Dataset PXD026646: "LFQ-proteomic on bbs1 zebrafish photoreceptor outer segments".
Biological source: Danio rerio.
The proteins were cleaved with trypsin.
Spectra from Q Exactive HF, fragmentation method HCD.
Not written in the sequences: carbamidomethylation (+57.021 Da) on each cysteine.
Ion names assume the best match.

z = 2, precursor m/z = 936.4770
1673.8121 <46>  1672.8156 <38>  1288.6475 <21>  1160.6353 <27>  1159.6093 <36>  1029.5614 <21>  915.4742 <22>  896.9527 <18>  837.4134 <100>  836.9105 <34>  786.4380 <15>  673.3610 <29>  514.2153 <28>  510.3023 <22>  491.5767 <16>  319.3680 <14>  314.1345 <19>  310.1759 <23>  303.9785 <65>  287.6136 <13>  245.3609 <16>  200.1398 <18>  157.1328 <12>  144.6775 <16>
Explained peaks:
ion	m/z
y2 +YK	310.1759
y5 +YSL	673.3610
y6 +I	786.4380
y7 +E	915.4742
y9 +ML	1159.6093
y10 +E	1288.6475
y14	1672.8156
y14(2+)	836.9105
b2 +AK	200.1398
int PTD	314.1345
int PTDAE	514.2153
y14 13C	1673.8121
Putative peptide: AKPTDAEMLEIYSLYK
Match probability: 99%
Modified residues: none; Calculated mass: 1870.9387 Da; Backbone bonds with an ion: 7 of 15; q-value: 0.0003; Taxon: Danio rerio; Residues whose order the peaks leave open: A1-K2, P3-A6, M8-L9, Y12-L14, Y15-K16